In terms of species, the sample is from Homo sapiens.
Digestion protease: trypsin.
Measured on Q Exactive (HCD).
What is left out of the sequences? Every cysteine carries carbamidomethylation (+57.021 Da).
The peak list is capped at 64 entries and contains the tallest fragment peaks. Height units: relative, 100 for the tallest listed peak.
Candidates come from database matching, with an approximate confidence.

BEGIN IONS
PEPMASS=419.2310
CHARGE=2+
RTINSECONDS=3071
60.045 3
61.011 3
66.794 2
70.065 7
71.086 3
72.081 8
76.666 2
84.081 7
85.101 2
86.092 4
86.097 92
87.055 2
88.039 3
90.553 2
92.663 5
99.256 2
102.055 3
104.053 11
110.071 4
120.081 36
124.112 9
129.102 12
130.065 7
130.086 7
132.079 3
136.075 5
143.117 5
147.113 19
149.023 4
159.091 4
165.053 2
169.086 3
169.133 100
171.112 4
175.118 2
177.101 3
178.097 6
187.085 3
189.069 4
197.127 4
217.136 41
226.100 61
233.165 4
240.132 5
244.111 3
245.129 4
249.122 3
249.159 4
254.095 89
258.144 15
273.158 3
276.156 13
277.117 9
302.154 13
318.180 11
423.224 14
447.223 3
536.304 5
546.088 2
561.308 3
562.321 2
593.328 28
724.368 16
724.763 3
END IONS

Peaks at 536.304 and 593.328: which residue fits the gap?
It works out to 57.024, which fits glycine (G) (residue mass 57.021).

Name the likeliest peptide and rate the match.
* LMGLFEK, confident

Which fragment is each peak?
86.10,L/I immonium
217.14,a2
120.08,F immonium
593.33,y5
147.11,y1
724.37,y6
258.14,y2-18
423.22,y3
276.16,y2
302.15,b3
129.10,y1-18
318.18,int(GLF)
104.05,M immonium
277.12,int(FE)
130.09,y1-17
84.08,K-17 immonium
536.30,y4
143.12,int(GL-28)
171.11,int(GL)
189.07,int(MG)
245.13,b2
102.06,E immonium
447.22,int(GLFE)
249.12,int(FE-28)

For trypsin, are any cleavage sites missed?
Missed cleavages: none.

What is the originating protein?
Rab GDP dissociation inhibitor beta (GDI2, P50395), residues 131 to 137.

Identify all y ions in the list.
y1, y2, y3, y4, y5 and y6.

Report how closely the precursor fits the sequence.
Taking 419.2306 as the calculated m/z, the error equals +1.0 ppm.